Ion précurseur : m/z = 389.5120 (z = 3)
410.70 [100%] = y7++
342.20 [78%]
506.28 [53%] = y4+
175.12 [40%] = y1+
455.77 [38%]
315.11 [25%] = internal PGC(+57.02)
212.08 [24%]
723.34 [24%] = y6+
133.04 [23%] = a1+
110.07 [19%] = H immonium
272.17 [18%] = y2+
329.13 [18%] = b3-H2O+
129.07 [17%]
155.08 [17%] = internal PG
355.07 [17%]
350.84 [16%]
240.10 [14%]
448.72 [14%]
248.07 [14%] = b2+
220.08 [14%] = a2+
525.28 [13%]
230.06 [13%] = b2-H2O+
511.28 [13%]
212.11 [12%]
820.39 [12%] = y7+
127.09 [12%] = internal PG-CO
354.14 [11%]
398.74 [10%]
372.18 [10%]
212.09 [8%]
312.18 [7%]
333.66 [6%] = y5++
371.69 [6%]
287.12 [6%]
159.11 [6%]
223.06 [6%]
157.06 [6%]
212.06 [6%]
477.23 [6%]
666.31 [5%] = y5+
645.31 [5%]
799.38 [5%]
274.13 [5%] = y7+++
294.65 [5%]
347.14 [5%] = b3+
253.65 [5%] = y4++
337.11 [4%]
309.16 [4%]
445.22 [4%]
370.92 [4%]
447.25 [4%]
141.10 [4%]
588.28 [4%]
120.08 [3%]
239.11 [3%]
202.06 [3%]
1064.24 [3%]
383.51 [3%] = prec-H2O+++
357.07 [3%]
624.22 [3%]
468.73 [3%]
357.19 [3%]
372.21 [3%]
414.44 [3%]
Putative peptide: C(+57.02)SVPGC(+57.02)PHPR, probability 99%
PTMs: carbamidomethylation on C1 and carbamidomethylation on C6 | Molecular formula: C47H75N17O14S2 | Calculated monoisotopic mass: 1165.5121 Da | Precursor mass error: +1.8 ppm | Matched intensity: 51% | Backbone bonds with an ion: 7 of 9 | Species: Homo sapiens | Measured neutral mass: 1165.514 Da

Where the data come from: Taxon: Homo sapiens. Proteins were subjected to digestion with trypsin. The method of fragmentation was HCD.